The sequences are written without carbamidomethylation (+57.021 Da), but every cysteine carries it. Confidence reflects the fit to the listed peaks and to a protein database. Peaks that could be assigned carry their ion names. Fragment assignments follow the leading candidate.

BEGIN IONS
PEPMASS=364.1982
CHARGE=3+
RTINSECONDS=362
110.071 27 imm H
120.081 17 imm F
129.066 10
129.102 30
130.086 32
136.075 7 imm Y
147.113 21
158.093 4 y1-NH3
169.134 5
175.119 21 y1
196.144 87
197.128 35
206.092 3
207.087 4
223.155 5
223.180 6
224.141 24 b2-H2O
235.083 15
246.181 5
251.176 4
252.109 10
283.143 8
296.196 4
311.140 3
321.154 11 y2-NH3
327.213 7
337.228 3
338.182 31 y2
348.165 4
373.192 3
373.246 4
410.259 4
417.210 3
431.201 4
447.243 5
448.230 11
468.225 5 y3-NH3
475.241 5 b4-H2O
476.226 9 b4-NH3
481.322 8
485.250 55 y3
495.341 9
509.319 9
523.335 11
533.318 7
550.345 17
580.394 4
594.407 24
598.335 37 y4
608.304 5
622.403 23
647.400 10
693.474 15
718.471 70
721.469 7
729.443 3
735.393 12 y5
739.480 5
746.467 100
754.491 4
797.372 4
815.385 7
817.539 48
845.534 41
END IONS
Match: QINHIFYR - 99%
Mods: none; Chemical formula: C51H75N15O12; Precursor error: +0.7 ppm; Cleavages seen: 5 of 7; Residues whose order the peaks leave open: Q1-N3

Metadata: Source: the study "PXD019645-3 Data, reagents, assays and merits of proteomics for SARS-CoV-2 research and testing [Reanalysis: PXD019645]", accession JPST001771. Recorded for this sample: material: cells. Protease used: trypsin. Instrument for these spectra: Orbitrap Fusion Lumos.